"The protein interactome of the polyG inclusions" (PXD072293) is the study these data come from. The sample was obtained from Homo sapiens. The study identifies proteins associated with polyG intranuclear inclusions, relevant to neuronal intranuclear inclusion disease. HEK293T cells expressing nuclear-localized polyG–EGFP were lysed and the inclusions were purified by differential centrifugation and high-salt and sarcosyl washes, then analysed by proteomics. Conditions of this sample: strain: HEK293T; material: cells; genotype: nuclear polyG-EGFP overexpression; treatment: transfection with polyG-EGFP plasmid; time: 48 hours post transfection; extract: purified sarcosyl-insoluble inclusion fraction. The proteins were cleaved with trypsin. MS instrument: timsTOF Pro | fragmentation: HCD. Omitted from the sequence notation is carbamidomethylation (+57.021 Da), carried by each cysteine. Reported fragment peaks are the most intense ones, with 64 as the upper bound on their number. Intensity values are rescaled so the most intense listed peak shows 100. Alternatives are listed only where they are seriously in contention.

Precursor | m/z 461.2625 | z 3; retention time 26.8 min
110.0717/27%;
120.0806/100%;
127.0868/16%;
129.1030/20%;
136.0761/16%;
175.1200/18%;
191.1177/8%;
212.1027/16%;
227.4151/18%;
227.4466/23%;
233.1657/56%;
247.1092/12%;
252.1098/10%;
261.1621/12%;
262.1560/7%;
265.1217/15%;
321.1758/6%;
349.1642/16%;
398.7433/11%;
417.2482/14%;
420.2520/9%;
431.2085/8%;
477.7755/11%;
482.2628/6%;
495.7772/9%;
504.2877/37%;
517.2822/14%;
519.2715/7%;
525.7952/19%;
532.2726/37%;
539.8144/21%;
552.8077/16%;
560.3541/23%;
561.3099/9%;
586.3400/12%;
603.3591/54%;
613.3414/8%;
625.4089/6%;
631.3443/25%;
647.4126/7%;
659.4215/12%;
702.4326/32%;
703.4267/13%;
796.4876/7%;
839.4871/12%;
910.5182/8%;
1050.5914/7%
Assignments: 175.1200 -> y(1), 262.1560 -> y(2), 504.2877 -> y(4), 603.3591 -> y(5), 702.4326 -> y(6), 839.4871 -> y(7), 420.2520 -> y(7) 2+, 1050.5914 -> y(9), 525.7952 -> y(9) 2+, 561.3099 -> y(10) 2+, 261.1621 -> b(2), 586.3400 -> y(5)-NH3, 517.2822 -> y(9)-NH3 2+, 552.8077 -> y(10)-NH3 2+, 233.1657 -> a(2), 212.1027 -> internal-PN, 252.1098 -> internal-NH, 349.1642 -> internal-PNH, 110.0717 -> imm H, 120.0806 -> imm F
What it could be:
1. IFAPNHVVAK[+43.0058]SR 0.90
Modified residues: carbamylation on K10
Chemical formula: C62H100N20O16
Theoretical neutral mass: 1380.7626 Da
Precursor error: +2.2 ppm
Bond coverage: 8 of 11
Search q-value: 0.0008
From protein: Large ribosomal subunit protein eL20 (RPL18A, Q02543)
Species: Homo sapiens